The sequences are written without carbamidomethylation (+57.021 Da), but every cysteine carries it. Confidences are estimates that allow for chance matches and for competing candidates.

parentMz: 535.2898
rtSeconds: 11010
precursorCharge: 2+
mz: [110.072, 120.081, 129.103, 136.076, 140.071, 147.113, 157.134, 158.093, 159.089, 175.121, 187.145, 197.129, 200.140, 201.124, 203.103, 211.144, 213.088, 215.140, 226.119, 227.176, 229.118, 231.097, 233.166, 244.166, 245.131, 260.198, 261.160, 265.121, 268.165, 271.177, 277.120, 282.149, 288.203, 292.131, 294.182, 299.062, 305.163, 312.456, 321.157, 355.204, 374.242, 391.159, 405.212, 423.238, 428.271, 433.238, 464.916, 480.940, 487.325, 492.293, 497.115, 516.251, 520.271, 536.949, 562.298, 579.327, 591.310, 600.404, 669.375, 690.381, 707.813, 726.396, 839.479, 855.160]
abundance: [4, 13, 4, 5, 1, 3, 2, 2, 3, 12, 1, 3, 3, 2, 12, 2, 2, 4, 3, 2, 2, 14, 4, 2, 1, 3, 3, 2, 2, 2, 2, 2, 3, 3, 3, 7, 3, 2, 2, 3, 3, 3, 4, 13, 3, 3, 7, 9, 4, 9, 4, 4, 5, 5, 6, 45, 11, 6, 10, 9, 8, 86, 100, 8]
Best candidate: TELFSGFLR
Reliability: high
Formula: C50H76N12O14
Error: +4.3 ppm
Protein: Uncharacterized protein (BN1205_011250, V4Z2Z1)
Residues: 967-975
Taxon: Toxoplasma gondii
Residues whose order the peaks leave open: T1-E2, G6-F7
Peak identities: 175.121 -> y1+, 288.203 -> y2+, 492.293 -> y4+, 579.327 -> y5+, 726.396 -> y6+, 839.479 -> y7+, 231.097 -> b2+, 158.093 -> y1-NH3+, 271.177 -> y2-NH3+, 562.298 -> y5-NH3+, 213.088 -> b2-H2O+, 203.103 -> a2+, 233.166 -> internal-LF-CO, 261.160 -> internal-LF, 292.131 -> internal-FSG, 405.212 -> internal-LFSG, 120.081 -> imm. F

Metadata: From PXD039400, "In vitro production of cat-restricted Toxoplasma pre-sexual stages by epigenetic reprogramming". Species listed for the study: Homo sapiens and Toxoplasma gondii RH. Proteins were cut into peptides with trypsin. The peptides were measured on Q Exactive HF.